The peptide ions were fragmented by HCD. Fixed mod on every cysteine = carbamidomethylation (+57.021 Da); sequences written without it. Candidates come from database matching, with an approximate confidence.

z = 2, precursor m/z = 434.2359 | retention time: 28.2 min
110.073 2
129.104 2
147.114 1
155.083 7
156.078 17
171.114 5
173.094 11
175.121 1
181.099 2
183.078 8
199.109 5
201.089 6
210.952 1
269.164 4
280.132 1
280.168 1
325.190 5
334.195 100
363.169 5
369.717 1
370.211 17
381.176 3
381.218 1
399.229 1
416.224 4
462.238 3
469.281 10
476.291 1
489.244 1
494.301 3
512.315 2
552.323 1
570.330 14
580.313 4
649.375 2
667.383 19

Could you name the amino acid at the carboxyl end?
That is histidine (H).

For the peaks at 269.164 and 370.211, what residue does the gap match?
Gap 101.047: threonine (T), residue mass 101.048.

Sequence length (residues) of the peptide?
8 residues in total.

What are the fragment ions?
y1	156.078
y2	269.164
y3	370.211
y4	469.281
y5	570.330
y6	667.383
y6^2	334.195
y7^2	369.717
b2	201.089
y5-18	552.323
y6-18	649.375
y6-18^2	325.190
b2-18	183.078
b3-18	280.132
b4-18	381.176
a2	173.094
internal PT-28	171.114
internal PT-18	181.099
internal PT	199.109
internal PTVT	399.229
internal PTVTL	512.315
imm(H)	110.073

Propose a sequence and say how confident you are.
1) EAPTVTLH	99%

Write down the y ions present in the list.
y1, y2, y3, y4, y5, y6 and y7.

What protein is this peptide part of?
BPI fold-containing family B member 3 (BPIFB3, P59826), residues 341 to 348.